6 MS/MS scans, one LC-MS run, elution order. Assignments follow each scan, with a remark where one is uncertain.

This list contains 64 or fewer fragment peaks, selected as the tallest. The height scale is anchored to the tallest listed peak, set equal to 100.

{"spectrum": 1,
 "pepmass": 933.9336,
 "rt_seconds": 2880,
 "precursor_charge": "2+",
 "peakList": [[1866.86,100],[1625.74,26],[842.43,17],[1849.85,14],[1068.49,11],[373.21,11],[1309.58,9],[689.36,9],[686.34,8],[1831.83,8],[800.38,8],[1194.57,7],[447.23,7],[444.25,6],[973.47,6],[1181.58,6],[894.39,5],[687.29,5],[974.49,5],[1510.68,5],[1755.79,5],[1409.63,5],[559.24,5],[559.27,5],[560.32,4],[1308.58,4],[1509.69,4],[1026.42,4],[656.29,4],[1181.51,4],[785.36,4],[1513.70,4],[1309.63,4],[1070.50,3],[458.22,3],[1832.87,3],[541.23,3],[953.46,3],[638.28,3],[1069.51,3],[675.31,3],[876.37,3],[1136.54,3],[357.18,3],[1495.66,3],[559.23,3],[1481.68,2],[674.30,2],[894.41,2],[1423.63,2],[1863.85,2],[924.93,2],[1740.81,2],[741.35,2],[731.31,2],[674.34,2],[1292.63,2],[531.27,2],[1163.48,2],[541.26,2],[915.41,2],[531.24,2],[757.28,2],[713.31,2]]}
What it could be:
  GALDTTDGYMGVNQAPEK: 0.99
Error: +3.3 ppm; Cleavages seen: 11 of 17
Fragment matches: 373.21 = y3 +PEK, 444.25 = y4 +A, 686.34 = y6 +NQ, 842.43 = y8 +GV, 973.47 = y9 +M, 1136.54 = y10 +Y, 1308.58 = y12 +DG, 1409.63 = y13 +T, 1510.68 = y14 +T, 1625.74 = y15 +D, 357.18 = b4, 458.22 = b5 +T, 559.27 = b6 +T, 674.30 = b7 +D, 731.31 = b8 +G, 894.39 = b9 +Y, 1181.51 = b12 +MGV, 1423.63 = b14 +NQ, 541.26 = b6-H2O, 656.29 = b7-H2O, 713.31 = b8-H2O, 876.37 = b9-H2O, 1163.48 = b12-H2O, 924.93 = precursor-H2O²⁺, 1866.86 = precursor

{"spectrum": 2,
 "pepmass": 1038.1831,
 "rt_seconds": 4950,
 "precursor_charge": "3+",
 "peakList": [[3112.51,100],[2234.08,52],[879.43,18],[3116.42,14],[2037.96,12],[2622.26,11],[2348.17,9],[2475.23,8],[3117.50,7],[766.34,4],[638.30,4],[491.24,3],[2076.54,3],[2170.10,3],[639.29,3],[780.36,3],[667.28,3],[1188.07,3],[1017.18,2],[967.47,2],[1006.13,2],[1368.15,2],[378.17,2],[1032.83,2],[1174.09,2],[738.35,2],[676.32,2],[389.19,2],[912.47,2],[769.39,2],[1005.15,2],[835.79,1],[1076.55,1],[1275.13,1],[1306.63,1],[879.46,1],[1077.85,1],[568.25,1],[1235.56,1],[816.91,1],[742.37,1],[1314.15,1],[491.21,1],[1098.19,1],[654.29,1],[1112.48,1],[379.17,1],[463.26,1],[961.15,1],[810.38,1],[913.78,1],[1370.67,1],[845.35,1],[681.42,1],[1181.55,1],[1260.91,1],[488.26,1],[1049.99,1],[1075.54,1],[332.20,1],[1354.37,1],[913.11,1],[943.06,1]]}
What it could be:
  VDYIM(ox)QLPVPM(ox)DAALNKEELLEYEEK: 0.90
Error: +7.8 ppm; Cleavages seen: 10 of 25
Fragment matches: 568.25 = y4, 810.38 = y6 +LE, 1181.55 = y9 +EEL, 2037.96 = y17, 2234.08 = y19 +PV, 1174.09 = y20²⁺ +L, 2475.23 = y21 +Q, 2622.26 = y22 +M(ox), 1368.15 = y23²⁺ +I, 1005.15 = y25³⁺ +DY, 378.17 = b3 +VDY, 491.24 = b4 +I, 766.34 = b6 +M(ox)Q, 879.43 = b7 +L, 1075.54 = b9 +PV, 912.47 = b8-CH4SO, 1370.67 = b12-CH4SO, 738.35 = a6, 3112.51 = precursor

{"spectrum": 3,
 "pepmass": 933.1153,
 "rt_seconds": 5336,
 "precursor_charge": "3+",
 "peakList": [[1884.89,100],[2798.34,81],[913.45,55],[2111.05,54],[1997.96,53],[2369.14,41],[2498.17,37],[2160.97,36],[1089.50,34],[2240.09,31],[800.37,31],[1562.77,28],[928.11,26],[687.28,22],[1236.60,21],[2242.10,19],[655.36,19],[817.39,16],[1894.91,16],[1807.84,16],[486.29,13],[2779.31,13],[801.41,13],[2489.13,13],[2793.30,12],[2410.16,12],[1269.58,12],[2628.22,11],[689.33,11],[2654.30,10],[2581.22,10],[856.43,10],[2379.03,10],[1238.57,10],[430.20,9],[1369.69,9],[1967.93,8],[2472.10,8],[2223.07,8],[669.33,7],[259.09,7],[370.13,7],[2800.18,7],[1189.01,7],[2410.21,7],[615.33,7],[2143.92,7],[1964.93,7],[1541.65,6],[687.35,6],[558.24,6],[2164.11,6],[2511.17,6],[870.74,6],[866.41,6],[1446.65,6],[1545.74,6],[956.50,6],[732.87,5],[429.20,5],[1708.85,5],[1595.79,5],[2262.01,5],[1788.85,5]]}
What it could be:
  GIEEEEILPGFILC(pam)DPNNLC(pam)HSGR: 0.90
Error: +1.1 ppm; Cleavages seen: 6 of 23
Fragment matches: 1884.89 = y16, 1997.96 = y17 +L, 2111.05 = y18 +I, 2240.09 = y19 +E, 2369.14 = y20 +E, 2498.17 = y21 +E, 429.20 = b4, 558.24 = b5 +E, 687.28 = b6 +E, 800.37 = b7 +I, 913.45 = b8 +L, 2223.07 = y19-NH3, 259.09 = internal EE

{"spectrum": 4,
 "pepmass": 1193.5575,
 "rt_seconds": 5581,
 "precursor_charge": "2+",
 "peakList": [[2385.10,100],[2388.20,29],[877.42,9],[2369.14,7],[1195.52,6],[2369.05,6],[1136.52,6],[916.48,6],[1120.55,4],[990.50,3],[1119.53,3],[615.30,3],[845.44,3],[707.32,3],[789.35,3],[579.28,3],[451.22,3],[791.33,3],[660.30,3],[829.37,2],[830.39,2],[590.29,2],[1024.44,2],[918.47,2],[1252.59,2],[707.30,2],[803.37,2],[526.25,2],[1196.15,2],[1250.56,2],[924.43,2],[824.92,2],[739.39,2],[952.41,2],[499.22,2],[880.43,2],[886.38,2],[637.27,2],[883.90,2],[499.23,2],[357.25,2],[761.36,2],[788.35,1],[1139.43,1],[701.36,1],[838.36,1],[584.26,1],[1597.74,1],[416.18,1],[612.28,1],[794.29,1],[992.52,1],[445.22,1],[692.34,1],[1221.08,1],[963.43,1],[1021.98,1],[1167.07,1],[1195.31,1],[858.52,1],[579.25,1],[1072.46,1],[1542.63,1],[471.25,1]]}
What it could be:
  EDVVTAC(pam)YALMELGIQEC(pam)TR: 0.90
Error: -0.4 ppm; Cleavages seen: 10 of 19
Fragment matches: 579.25 = y4, 707.32 = y5 +Q, 877.42 = y7 +GI, 990.50 = y8 +L, 1119.53 = y9 +E, 1597.74 = y13, 1021.98 = y17²⁺, 615.30 = b6, 789.35 = b7 +C(pam), 952.41 = b8 +Y, 1136.52 = b10 +AL, 803.37 = y6-NH3, 526.25 = b5-H2O

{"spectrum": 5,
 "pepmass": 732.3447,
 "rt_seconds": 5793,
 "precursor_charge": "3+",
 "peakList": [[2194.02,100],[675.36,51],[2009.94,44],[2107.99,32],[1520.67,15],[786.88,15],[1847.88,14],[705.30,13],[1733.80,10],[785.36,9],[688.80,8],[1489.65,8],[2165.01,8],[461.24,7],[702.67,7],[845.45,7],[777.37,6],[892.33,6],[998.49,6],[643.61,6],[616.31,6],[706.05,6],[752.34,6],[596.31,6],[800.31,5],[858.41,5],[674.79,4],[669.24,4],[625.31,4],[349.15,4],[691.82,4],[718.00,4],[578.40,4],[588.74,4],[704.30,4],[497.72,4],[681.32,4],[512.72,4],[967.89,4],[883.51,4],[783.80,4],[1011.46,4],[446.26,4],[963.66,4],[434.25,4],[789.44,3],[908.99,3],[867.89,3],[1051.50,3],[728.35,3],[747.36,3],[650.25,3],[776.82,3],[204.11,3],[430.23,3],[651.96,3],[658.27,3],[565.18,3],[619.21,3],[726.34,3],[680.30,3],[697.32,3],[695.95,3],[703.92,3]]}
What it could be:
  SSETNGSPSPDPPPGLRGEGTR: 0.60
Fragment matches: 675.36 = y6, 845.45 = y8 +GL, 2107.99 = y21, 1520.67 = b16, 1733.80 = b18 +RG, 858.41 = b18-H2O²⁺, 726.34 = precursor-H2O³⁺

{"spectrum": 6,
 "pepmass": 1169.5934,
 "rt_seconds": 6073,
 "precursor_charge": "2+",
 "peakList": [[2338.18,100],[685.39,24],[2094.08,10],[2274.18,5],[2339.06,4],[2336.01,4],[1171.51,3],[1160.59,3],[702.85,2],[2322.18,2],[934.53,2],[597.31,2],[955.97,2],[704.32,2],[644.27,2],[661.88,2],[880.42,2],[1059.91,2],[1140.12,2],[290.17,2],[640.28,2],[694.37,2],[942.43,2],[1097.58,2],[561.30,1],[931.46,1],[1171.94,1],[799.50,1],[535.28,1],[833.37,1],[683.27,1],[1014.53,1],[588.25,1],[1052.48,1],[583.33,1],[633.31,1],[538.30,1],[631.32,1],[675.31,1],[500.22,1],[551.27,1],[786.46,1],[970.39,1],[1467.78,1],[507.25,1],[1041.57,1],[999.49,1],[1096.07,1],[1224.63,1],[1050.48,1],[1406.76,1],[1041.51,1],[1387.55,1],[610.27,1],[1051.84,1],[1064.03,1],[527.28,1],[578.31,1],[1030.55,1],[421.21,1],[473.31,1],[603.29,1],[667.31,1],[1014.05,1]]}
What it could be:
  M(ox)PPSASAVDFFQLFVPDNVLK: 0.90
Error: +0.3 ppm; Cleavages seen: 5 of 20
Fragment matches: 473.31 = y4, 685.39 = y6 +PD, 2094.08 = y19, 1096.07 = y20²⁺ +P, 500.22 = b5, 640.28 = b7-H2O, 1160.59 = precursor-H2O²⁺, 2338.18 = precursor

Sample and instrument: Sample origin: Homo sapiens. Conditions of this sample: material: cerebral cortex; clinical group: chronic traumatic encephalopathy; extract: sarkosyl-insoluble fraction. Enzymatic digestion was performed using trypsin. MS used: timsTOF Pro.